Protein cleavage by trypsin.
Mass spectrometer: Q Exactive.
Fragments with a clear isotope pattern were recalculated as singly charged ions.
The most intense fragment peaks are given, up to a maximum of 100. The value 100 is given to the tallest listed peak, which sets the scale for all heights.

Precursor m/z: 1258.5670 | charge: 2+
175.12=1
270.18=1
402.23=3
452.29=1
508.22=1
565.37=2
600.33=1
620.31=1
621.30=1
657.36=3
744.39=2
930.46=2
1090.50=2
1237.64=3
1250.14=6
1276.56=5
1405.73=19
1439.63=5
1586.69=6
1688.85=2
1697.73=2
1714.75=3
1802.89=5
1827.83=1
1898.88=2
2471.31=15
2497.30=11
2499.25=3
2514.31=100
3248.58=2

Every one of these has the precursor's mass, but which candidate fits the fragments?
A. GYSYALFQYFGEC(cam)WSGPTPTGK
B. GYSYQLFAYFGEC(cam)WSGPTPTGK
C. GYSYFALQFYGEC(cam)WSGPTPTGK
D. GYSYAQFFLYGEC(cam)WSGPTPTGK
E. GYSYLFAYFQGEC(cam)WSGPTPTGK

Answer: C

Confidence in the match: 99%
Peak labels: y13 = 1439.63, y12 = 1276.56, y7 = 657.36, y15 = 1714.75, y4 = 402.23, y8 = 744.39, y15-NH3 = 1697.73, y17 = 1898.88, y10 = 1090.50, y9 = 930.46, y16 = 1827.83, y6 = 600.33